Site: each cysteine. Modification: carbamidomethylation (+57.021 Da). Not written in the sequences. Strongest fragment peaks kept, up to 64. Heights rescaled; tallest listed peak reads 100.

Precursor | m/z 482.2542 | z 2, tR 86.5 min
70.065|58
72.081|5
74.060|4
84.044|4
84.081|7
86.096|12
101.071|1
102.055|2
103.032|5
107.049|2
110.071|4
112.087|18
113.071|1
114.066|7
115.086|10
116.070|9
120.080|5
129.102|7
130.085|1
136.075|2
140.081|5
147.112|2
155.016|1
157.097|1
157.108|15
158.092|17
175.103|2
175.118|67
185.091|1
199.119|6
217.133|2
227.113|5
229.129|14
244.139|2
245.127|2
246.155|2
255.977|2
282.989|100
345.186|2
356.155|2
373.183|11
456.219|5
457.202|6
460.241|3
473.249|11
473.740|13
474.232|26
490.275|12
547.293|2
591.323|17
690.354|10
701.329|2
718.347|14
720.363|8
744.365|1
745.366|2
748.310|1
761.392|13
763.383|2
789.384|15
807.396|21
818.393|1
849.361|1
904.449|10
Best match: RSETPFAR - 98%
Modified residues: none
Formula: C41H66N14O13
Mass error: +0.5 ppm
Bonds covered: 6 of 7
Stretches of unproven order: P5-F6
Identified fragments:
ion	m/z
y1	175.118
immonium P	70.065
b4	474.232
y7	807.396
immonium R-NH3	112.087
y1-NH3	158.092
y5	591.323
y1-H2O	157.108
b7	789.384
y2-NH3	229.129
b6	718.347
a7	761.392
precursor-NH3++	473.740
y4	490.275
b3	373.183
precursor-H2O++	473.249
a6	690.354
y6	720.363
b4-NH3	457.202
b2-NH3	227.113
immonium F	120.080
b4-H2O	456.219
immonium E-H2O	84.044
immonium T	74.060
b6-NH3	701.329
PF internal	245.127
a3	345.186
immonium E	102.055
PF-CO internal	217.133
b3-NH3	356.155
b2	244.139
y2	246.155

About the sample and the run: Sample source (organism): Mus musculus. Conditions of this sample: material: feces. Proteins were subjected to digestion with trypsin. The instrument used was Q Exactive.